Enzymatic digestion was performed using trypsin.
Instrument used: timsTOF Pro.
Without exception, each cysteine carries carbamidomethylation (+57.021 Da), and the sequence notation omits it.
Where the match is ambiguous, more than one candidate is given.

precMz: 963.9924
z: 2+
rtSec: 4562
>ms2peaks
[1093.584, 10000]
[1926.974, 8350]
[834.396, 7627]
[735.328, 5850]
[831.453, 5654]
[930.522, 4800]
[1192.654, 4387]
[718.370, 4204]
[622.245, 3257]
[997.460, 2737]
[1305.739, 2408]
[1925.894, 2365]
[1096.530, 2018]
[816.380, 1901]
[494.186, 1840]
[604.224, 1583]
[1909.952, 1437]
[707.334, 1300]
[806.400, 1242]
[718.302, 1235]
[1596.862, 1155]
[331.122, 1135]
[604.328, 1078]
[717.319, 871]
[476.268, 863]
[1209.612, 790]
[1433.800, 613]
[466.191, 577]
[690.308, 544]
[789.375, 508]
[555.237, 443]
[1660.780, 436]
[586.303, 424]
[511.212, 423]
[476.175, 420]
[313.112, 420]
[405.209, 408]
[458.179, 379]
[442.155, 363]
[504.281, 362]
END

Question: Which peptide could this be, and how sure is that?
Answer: SGGEYQLVYVLNQDTIK [near certain]

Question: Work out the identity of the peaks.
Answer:
  476.268 y4
  604.328 y5
  718.370 y6
  831.453 y7
  930.522 y8
  1093.584 y9
  1192.654 y10
  1305.739 y11
  1433.800 y12
  1596.862 y13
  331.122 b4
  494.186 b5
  622.245 b6
  735.328 b7
  834.396 b8
  997.460 b9
  1096.530 b10
  1209.612 b11
  313.112 b4-H2O
  476.175 b5-H2O
  717.319 b7-H2O
  718.302 b7-NH3
  816.380 b8-H2O
  466.191 a5
  707.334 a7
  806.400 a8
  1926.974 precursor
  405.209 internal-YQL
  504.281 internal-YQLV

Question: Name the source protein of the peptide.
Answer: Complement component C9 (A0A8C7STD5, Oncorhynchus mykiss), residues 362 to 378 (not unique: other genes encoding it, 7).

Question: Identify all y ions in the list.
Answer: y4, y5, y6, y7, y8, y9, y10, y11, y12 and y13.

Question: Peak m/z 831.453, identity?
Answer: m/z 831.453: y7, the last 7 residues (LNQDTIK), charge 1+.